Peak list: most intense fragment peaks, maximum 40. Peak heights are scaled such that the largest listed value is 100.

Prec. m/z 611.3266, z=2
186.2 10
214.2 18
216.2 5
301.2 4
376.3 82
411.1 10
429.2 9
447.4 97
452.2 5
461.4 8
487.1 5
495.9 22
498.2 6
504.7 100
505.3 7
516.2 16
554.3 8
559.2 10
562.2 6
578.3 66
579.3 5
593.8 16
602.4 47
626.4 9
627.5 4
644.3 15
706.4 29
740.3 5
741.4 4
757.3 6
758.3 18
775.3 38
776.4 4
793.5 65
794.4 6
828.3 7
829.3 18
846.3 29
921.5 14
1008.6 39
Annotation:
| m/z | ion |
|---|---|
| 186.2 | a2 |
| 214.2 | b2 |
| 301.2 | b3 |
| 376.3 | y1 |
| 411.1 | b4-H2O |
| 429.2 | b4 |
| 447.4 | y2 |
| 452.2 | y6-H2O²⁺ |
| 461.4 | y6²⁺ |
| 495.9 | y7-H2O²⁺ |
| 498.2 | b5-H2O |
| 504.7 | y7²⁺ |
| 516.2 | b5 |
| 554.3 | y8²⁺ |
| 578.3 | y3 |
| 579.3 | y3+i |
| 602.4 | p-H2O²⁺ |
| 626.4 | b6-H2O |
| 627.5 | b6-H2O+i |
| 644.3 | b6 |
| 706.4 | y4 |
| 757.3 | b7-H2O |
| 758.3 | b7-NH3 |
| 775.3 | b7 |
| 793.5 | y5 |
| 794.4 | y5+i |
| 828.3 | b8-H2O |
| 829.3 | b8-NH3 |
| 846.3 | b8 |
| 921.5 | y6 |
| 1008.6 | y7 |
Likeliest peptide: NVSQSQMAK[TMT6plex]
Conf.: 99%
Modified residues: a TMT 6/10/11-plex tag on K9
Elemental formula: C47[13C]4H89N14[15N]O17S
Share of listed intensity explained: 93%
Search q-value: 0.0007

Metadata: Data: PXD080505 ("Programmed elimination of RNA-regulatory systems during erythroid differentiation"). Species in the dataset: Homo sapiens and Mus musculus. Protein cleavage by trypsin. How were the ions fragmented? By CID. Fragment m/z values are accurate only to about 0.5.